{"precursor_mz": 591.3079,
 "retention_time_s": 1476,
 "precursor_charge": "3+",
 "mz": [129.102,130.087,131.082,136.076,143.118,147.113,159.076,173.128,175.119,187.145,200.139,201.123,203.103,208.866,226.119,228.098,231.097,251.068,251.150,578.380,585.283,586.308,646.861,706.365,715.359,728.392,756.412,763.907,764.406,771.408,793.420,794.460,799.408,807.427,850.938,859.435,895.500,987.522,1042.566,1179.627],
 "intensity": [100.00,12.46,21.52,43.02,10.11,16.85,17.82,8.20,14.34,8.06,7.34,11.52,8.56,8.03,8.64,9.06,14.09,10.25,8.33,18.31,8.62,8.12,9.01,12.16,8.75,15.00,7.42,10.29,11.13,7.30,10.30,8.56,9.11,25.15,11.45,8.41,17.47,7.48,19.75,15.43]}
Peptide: ASSAYIHFTTDFRKK - 0.99
Modifications: none; Monoisotopic mass: 1770.9053 Da; Bond coverage: 11 of 14; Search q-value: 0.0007; Precursor neutral mass: 1770.902 Da; Order taken from the database: T10-D11, F12-K14
Labelled peaks:
129.10	y1-H2O
130.09	y1-NH3
131.08	a2
136.08	imm Y
147.11	y1
159.08	b2
203.10	internal TT
228.10	b3-H2O
251.15	internal IH
578.38	y4
646.86	y10²⁺
728.39	y11²⁺
763.91	y12²⁺
764.41	y12²⁺ iso1
794.46	y6
807.43	y13²⁺
850.94	y14²⁺
895.50	y7
1042.57	y8
1179.63	y9

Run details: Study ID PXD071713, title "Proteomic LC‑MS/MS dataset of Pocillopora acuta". Sample origin: Pocillopora acuta. Sample conditions: material: whole larvae (pool of 10); time: planula larva. Proteolytic enzyme: trypsin. The measurements used Q Exactive HF as the mass spectrometer and HCD for fragmentation.